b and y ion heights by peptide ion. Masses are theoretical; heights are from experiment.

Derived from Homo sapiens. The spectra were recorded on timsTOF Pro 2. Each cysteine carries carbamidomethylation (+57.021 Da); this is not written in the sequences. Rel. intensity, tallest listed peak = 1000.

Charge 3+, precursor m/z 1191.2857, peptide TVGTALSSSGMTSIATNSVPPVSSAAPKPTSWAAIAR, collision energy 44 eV
430.230 <1000> <b5>
430.277 <211> <y4>
903.997 <690> <y18(2+)>
992.472 <380> <b11>
1140.111 <605> <y23(2+)>
1180.551 <141> <b13>
1196.653 <521> <y24(2+)>
1197.674 <845> <y11>
1293.635 <338> <b14>
1356.213 <141> <y27(2+)>
1364.673 <535> <b15>
1471.756 <296> <y30(2+)>
1515.272 <352> <y31(2+)>
1579.763 <282> <b17>
1607.332 <155> <y33(2+)>
1666.795 <169> <b18>

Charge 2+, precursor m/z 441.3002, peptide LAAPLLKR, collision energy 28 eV
256.166 <285> <b3>
303.214 <171> <y2>
353.218 <110> <b4>
416.298 <333> <y3>
466.302 <202> <b5>
529.382 <175> <y4>
626.435 <1000> <y5>
697.472 <443> <y6>
768.509 <487> <y7>

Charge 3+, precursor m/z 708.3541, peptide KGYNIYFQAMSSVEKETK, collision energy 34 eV
349.187 <388> <b3>
367.208 <216> <y6(2+)>
370.192 <90> <b6(2+)>
443.727 <381> <b7(2+)>
454.240 <112> <y8(2+)>
505.298 <90> <y4>
507.756 <239> <b8(2+)>
519.760 <1000> <y9(2+)>
543.274 <492> <b9(2+)>
555.279 <119> <y10(2+)>
576.314 <403> <b5>
619.308 <313> <y11(2+)>
634.341 <306> <y5>
733.409 <381> <y6>
739.377 <642> <b6>
745.361 <194> <b13(2+)>
774.374 <157> <y13(2+)>
809.882 <261> <b14(2+)>
820.441 <187> <y7>
886.446 <291> <b7>
907.473 <187> <y8>
938.451 <470> <b16(2+)>
988.975 <75> <b17(2+)>
1014.504 <157> <b8>
1038.514 <75> <y9>
1085.542 <575> <b9>
1109.551 <194> <y10>
1216.582 <172> <b10>
1237.609 <179> <y11>

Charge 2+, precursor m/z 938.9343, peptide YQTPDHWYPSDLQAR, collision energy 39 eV
393.177 <816> <b3>
487.299 <735> <y4>
602.326 <714> <y5>
742.315 <714> <b6>
786.410 <857> <y7>
928.395 <428> <b7>
949.474 <653> <y8>
1135.553 <1000> <y9>
1390.570 <551> <b11>
1484.692 <857> <y12>

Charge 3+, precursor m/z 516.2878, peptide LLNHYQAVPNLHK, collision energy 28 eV
284.172 <323> <y2>
385.203 <131> <b6(2+)>
397.256 <71> <y3>
420.722 <180> <b7(2+)>
478.277 <55> <b4>
511.299 <514> <y4>
608.352 <1000> <y5>
632.346 <301> <b11(2+)>
641.341 <148> <b5>
707.420 <399> <y6>
769.399 <426> <b6>
778.457 <284> <y7>
840.436 <328> <b7>

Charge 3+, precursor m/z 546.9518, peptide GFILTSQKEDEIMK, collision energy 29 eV
446.726 <425> <y7(2+)>
520.280 <562> <y4>
554.271 <675> <y9(2+)>
604.795 <788> <y10(2+)>
635.307 <600> <y5>
661.337 <1000> <y11(2+)>
717.879 <950> <y12(2+)>
764.349 <288> <y6>
892.444 <387> <y7>
1020.503 <325> <y8>

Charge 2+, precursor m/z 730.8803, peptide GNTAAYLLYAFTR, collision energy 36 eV
273.119 <612> <b3>
276.167 <412> <y2>
344.156 <518> <b4>
423.235 <353> <y3>
494.272 <706> <y4>
578.257 <282> <b6>
657.336 <953> <y5>
691.341 <1000> <b7>
770.420 <600> <y6>
883.504 <753> <y7>
1046.567 <600> <y8>
1117.604 <118> <y9>
1188.641 <282> <y10>

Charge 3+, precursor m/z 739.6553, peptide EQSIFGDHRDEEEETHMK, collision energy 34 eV
258.108 <302> <b2>
345.140 <281> <b3>
415.212 <97> <y3>
516.260 <407> <y4>
535.754 <109> <b9(2+)>
593.268 <210> <b10(2+)>
645.302 <101> <y5>
652.283 <214> <y10(2+)>
720.812 <143> <y11(2+)>
722.310 <168> <b12(2+)>
774.345 <151> <y6>
806.836 <206> <y13(2+)>
880.371 <273> <y14(2+)>
901.877 <198> <b15(2+)>
903.388 <244> <y7>
936.913 <206> <y15(2+)>
980.429 <1000> <y16(2+)>
1032.430 <265> <y8>
1044.458 <130> <y17(2+)>

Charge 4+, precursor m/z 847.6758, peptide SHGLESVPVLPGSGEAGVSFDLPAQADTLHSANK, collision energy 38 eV
355.677 <200> <b7(2+)>
385.711 <200> <y7(2+)>
395.204 <625> <b4>
404.203 <517> <b8(2+)>
419.225 <417> <y4>
453.738 <258> <b9(2+)>
478.743 <200> <y9(2+)>
510.280 <217> <b10(2+)>
524.246 <83> <b5>
542.773 <1000> <y10(2+)>
556.284 <617> <y5>
578.291 <908> <y11(2+)>
587.317 <467> <b12(2+)>
611.278 <350> <b6>
626.818 <650> <y12(2+)>
669.368 <83> <y6>
683.360 <383> <y13(2+)>
710.347 <983> <b7>
723.865 <475> <b15(2+)>
740.873 <600> <y14(2+)>
770.416 <408> <y7>
807.400 <233> <b8>
814.407 <533> <y15(2+)>
857.923 <433> <y16(2+)>
885.442 <650> <y8>
906.468 <217> <b9>
907.458 <367> <y17(2+)>
935.968 <725> <y18(2+)>
956.480 <500> <y9>
1019.552 <408> <b10>
1036.008 <217> <y20(2+)>
1064.519 <217> <y21(2+)>
1084.538 <83> <y10>
1136.546 <233> <y23(2+)>
1155.575 <267> <y11>
1185.072 <750> <y24(2+)>
1241.614 <167> <y25(2+)>
1252.628 <183> <y12>
1291.148 <392> <y26(2+)>
1365.712 <83> <y13>
1446.722 <167> <b15>
1480.739 <100> <y14>

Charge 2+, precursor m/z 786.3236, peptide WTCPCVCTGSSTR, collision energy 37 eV
276.167 <262> <y2>
288.134 <598> <b2>
363.199 <411> <y3>
448.165 <1000> <b3>
450.231 <299> <y4>
507.252 <944> <y5>
545.218 <103> <b4>
608.300 <617> <y6>
705.248 <467> <b5>
768.331 <682> <y7>
867.399 <252> <y8>
1027.430 <561> <y9>
1124.482 <981> <y10>
1284.513 <374> <y11>
1296.481 <336> <b11>
1385.561 <215> <y12>

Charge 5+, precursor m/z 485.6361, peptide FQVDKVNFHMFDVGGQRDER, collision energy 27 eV
276.134 <286> <b2>
304.162 <314> <y2>
375.203 <638> <b3>
458.733 <438> <y8(2+)>
516.247 <362> <y9(2+)>
589.781 <943> <y10(2+)>
655.301 <990> <y11(2+)>
723.831 <209> <y12(2+)>
797.365 <1000> <y13(2+)>
817.391 <333> <y7>
916.460 <343> <y8>
978.504 <95> <b8>

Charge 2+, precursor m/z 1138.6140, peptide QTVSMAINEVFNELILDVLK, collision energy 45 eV
416.214 <354> <b4>
474.292 <677> <y4>
587.376 <477> <y5>
618.292 <631> <b6>
700.460 <154> <y6>
1056.630 <1000> <y9>
1545.852 <154> <y13>

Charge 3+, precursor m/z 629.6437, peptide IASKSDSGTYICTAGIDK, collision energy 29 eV
424.211 <1000> <b9(2+)>
432.245 <615> <y4>
503.282 <596> <y5>
505.743 <789> <b10(2+)>
520.758 <106> <y9(2+)>
602.314 <336> <b6>
604.330 <952> <y6>
764.361 <885> <y7>
847.416 <298> <b9>
851.901 <577> <y16(2+)>
877.445 <240> <y8>
1010.479 <231> <b10>
1040.508 <414> <y9>
1123.563 <558> <b11>